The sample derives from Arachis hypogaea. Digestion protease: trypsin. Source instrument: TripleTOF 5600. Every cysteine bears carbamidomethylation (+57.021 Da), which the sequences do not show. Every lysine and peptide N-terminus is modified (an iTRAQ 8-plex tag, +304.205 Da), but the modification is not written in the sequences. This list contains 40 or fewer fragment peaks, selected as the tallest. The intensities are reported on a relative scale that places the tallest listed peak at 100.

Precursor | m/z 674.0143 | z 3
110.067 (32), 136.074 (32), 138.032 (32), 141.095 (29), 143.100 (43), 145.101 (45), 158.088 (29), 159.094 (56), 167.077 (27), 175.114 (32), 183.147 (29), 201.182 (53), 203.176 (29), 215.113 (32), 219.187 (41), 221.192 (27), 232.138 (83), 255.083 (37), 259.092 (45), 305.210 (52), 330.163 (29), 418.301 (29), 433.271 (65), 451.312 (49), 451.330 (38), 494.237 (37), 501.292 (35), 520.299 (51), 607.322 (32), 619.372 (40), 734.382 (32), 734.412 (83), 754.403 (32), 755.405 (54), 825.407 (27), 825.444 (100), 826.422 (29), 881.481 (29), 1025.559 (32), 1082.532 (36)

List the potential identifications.
QSVDFNSIAFLFDGR (99%)

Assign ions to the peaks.
- y2-NH3, 215.113
- y2, 232.138
- b1, 433.271
- y4, 494.237
- b2, 520.299
- y5, 607.322
- b3, 619.372
- b4, 734.412
- y6, 754.403
- b5, 881.481
- y9, 1025.559
- b7, 1082.532

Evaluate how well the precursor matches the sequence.
Expected m/z 674.0196; deviation -7.8 ppm.

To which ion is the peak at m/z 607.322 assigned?
The signal at m/z 607.322 corresponds to y5, namely the last 5 residues (LFDGR), charge 1+.

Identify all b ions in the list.
b1, b2, b3, b4, b5 and b7.

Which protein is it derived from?
cellulase (Ahy_A07g031246, A0A445C3B0), residues 122 to 136.